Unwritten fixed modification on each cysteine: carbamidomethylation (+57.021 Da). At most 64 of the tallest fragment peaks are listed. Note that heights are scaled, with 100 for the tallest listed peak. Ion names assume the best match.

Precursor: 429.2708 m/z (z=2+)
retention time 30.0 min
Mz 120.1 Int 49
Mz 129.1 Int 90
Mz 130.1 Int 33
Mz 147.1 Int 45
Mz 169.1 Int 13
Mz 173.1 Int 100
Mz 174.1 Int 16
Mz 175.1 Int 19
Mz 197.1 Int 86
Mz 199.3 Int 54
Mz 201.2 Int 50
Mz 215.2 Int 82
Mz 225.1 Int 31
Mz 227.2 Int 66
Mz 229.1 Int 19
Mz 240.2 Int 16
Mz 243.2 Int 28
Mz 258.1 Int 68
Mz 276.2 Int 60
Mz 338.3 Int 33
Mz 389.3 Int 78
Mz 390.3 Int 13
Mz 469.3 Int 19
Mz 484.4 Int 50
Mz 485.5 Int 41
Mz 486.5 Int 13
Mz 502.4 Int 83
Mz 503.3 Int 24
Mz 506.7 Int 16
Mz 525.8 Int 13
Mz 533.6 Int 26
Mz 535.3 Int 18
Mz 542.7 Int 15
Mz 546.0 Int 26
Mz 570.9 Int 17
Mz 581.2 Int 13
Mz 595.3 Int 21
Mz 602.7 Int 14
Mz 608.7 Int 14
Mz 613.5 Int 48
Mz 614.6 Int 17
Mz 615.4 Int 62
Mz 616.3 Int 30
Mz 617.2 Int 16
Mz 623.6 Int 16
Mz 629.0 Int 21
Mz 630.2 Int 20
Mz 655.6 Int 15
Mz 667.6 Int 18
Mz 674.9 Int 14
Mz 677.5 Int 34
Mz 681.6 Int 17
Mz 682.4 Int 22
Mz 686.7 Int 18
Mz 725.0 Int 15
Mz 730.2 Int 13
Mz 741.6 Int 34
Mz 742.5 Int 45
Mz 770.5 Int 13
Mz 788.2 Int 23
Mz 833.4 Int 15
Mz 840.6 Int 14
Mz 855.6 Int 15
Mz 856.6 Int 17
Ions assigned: 129.1 is y1-H2O, 502.4 is y4, 215.2 is a2, 389.3 is y3, 615.4 is y5, 276.2 is y2, 147.1 is y1, 338.3 is b3-H2O, 225.1 is b2-H2O, 616.3 is y5 13C, 243.2 is b2, 503.3 is y4 13C, 469.3 is b4, 390.3 is y3 13C
Shortlist: {"EIILLEK": "99%"}
Calculated mass: 856.5270 Da; Bonds covered: 5 of 6; Neutral mass: 856.527 Da; Order not fixed by the main ion series: E1-I2

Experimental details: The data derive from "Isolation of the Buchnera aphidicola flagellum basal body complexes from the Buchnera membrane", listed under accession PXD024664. Derived from Buchnera aphidicola str. APS (Acyrthosiphon pisum). Conditions of this sample: strain: APS (symbiont of Acyrthosiphon pisum); material: Buchnera cells isolated from pea aphids; host: Acyrthosiphon pisum line LSR1, 4th instar. For digestion, trypsin was used. Measured on Orbitrap Fusion. Fragment tolerance: 0.5 m/z.